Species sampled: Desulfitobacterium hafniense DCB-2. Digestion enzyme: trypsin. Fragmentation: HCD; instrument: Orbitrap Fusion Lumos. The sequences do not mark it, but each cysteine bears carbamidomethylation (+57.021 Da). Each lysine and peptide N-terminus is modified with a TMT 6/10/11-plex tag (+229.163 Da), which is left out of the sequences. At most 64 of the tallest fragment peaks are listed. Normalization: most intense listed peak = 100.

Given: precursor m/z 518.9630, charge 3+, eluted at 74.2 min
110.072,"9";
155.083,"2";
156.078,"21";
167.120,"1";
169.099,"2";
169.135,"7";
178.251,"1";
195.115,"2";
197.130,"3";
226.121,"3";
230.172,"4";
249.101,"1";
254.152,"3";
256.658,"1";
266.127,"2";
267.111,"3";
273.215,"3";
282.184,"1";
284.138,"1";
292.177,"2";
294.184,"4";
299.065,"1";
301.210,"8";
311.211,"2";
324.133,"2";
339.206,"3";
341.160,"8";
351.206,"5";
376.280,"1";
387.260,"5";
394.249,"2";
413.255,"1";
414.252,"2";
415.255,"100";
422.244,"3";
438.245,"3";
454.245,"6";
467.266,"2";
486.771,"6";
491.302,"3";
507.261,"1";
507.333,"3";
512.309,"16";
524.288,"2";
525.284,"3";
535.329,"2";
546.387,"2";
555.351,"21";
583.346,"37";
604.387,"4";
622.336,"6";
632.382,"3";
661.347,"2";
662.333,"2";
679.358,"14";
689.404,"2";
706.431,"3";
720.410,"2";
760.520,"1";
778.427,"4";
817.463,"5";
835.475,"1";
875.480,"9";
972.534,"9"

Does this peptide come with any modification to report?
No, none.

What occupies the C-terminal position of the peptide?
Histidine, H.

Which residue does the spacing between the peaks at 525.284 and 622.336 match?
Peak-to-peak difference 97.052; matches proline (P), residue mass 97.053.

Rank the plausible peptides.
#1 ANPAPPVGPALGQH	99%

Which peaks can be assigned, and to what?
[(110.07, "immonium H"), (155.08, "internal GP"), (156.08, "y1"), (167.12, "internal PP-CO"), (169.10, "internal PA"), (169.14, "internal PV-CO"), (195.12, "internal PP"), (197.13, "internal PV"), (226.12, "internal GPA"), (230.17, "tag ion"), (254.15, "internal PVG"), (266.13, "y2-H2O"), (267.11, "y2-NH3"), (273.22, "a1"), (282.18, "internal PAL"), (284.14, "y2"), (294.18, "internal PPV"), (301.21, "b1"), (324.13, "y3-NH3"), (339.21, "internal GPAL"), (341.16, "y3"), (351.21, "internal PPVG"), (387.26, "a2"), (415.26, "b2"), (422.24, "internal PVGPA"), (438.25, "y9^2"), (454.25, "y4"), (467.27, "internal PALGQ"), (486.77, "y10^2"), (512.31, "b3"), (525.28, "y5"), (535.33, "internal PVGPAL"), (555.35, "a4"), (583.35, "b4"), (622.34, "y6"), (662.33, "y7-NH3"), (679.36, "y7"), (778.43, "y8"), (875.48, "y9"), (972.53, "y10")]

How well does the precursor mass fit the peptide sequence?
Error +9.9 ppm vs. calculated m/z 518.9578.

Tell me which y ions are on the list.
y1, y2, y3, y4, y5, y6, y7, y8, y9 and y10.

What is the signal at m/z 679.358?
Ion: y7. m/z: 679.358. Corresponds to the last 7 residues (GPALGQH), charge 1+.

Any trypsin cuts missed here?
None.